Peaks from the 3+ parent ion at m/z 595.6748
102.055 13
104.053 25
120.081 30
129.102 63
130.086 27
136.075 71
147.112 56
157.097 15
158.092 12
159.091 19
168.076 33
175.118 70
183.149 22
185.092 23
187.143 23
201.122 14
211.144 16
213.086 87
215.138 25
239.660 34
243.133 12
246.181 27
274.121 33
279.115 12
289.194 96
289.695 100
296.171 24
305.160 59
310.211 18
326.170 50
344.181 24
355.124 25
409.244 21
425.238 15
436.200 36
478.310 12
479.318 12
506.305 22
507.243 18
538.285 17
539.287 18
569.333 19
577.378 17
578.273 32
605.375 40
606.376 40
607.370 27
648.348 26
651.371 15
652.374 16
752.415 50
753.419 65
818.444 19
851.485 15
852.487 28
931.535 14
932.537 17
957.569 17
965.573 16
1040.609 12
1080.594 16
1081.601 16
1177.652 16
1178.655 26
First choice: KFSWVPPGLNQATLVK [0.90]
Formula: C85H133N21O21
Calculated mass: 1783.9985 Da
Matched intensity: 15%
Backbone bonds with an ion: 4 of 15
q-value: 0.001
Protein: Testin-like isoform X1 (LOC116301239, A0A6P8IH80)
Residues: 111-126
Neutral mass: 1784.003 Da
Assignments:
y1 +K	147.112
y2 +V	246.181
y10	1040.609
y11++ +P	569.333
b5	648.348
y1-H2O	129.102
y1-NH3	130.086
imm. F	120.081
imm. W	159.091

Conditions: Organism of origin: Actinia fragacea. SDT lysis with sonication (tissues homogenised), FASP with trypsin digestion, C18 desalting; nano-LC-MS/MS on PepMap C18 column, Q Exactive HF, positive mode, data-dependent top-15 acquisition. The sample: material: nematocysts; extract: SDT buffer protein extract, trypsin digest. Digestion enzyme: trypsin. For these measurements the instrument was Q Exactive HF.